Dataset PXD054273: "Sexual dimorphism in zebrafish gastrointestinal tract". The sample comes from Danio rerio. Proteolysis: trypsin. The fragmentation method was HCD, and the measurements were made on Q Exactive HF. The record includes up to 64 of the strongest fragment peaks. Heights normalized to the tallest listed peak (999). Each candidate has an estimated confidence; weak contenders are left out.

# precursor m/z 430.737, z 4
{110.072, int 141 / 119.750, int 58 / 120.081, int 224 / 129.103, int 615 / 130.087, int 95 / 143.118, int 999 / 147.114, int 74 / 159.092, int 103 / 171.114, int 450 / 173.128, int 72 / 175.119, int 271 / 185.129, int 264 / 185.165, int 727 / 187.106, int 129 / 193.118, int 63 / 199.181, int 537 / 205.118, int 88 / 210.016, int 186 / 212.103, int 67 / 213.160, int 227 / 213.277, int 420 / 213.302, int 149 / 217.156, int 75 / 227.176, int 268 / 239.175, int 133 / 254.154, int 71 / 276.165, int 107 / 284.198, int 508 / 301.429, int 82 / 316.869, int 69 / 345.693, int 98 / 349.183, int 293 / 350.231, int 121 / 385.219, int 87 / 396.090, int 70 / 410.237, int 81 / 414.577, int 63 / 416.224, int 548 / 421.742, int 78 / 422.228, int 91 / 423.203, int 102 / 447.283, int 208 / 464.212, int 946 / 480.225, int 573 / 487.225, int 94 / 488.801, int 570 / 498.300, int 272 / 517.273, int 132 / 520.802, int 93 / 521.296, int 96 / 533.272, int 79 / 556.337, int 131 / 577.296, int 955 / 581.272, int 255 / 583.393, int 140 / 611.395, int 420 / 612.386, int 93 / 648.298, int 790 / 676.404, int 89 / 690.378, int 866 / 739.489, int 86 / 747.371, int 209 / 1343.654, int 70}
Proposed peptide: IRDLLKPGM(+15.99)VTGM(+15.99)TR, probability 0.99
Calculated monoisotopic mass: 1718.9171 Da | Matched intensity: 21% | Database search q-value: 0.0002 | Species: Danio rerio
Peaks accounted for:
* 480.225 = y4
* 416.224 = y4-CH4SO
* 611.395 = b5
* 498.300 = b4
* 175.119 = y1
* 581.272 = y5
* 447.283 = b8^2+
* 583.393 = a5
* 517.273 = y5-CH4SO
* 276.165 = y2
* 423.203 = y3
* 520.802 = b9^2+
* 385.219 = b3
* 739.489 = b6
* 212.103 = y3^2+